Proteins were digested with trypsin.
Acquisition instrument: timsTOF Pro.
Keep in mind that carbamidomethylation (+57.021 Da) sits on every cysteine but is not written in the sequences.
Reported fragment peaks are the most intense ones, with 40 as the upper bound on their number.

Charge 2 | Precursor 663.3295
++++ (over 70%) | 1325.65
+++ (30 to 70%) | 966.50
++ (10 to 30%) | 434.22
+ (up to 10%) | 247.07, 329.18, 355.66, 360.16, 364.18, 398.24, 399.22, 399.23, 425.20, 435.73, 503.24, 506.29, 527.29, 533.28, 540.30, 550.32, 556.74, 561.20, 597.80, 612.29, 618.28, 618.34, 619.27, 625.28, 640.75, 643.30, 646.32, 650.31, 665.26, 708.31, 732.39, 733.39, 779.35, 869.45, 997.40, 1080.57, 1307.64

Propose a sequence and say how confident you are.
MDLPHNALTGEK
Chance of being right: 99%

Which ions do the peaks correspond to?
precursor+ at 1325.65, y9+ at 966.50, y4+ at 434.22, y10++ at 540.30, y11++ at 597.80, b7+ at 779.35, y8+ at 869.45, y6+ at 618.34, y7+ at 732.39, b3+ at 360.16, b2+ at 247.07, b6+ at 708.31, internal PHNAL at 533.28

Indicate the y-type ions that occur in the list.
y4, y6, y7, y8, y9, y10 and y11.